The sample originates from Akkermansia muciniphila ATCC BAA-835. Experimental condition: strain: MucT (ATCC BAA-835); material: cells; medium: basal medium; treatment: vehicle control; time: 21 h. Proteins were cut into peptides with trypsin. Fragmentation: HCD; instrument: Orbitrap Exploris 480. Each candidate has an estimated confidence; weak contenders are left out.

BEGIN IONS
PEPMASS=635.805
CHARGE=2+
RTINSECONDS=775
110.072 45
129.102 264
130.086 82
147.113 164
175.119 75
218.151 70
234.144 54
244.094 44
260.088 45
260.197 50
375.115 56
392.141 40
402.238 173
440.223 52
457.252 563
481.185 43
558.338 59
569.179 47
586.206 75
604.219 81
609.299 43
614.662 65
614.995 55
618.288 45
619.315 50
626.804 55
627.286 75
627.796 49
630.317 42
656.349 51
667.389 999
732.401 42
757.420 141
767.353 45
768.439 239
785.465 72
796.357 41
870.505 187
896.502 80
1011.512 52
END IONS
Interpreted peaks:
175.12  y1
457.25  y4
667.39  y6
768.44  y7
896.50  y8
1011.51  y9
260.09  b3
375.12  b4
604.22  b6
440.22  y4-NH3
586.21  b6-H2O
796.36  b8-H2O
626.80  precursor-H2O²⁺
627.29  precursor-NH3²⁺
244.09  internal DQ
Proposed sequence: DGSDQTPIPANR
Match probability: 99%
PTMs: none
Chemical formula: C51H83N17O21
Monoisotopic mass: 1269.5949 Da
Bonds covered: 6 of 11
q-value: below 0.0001
Taxon: Akkermansia muciniphila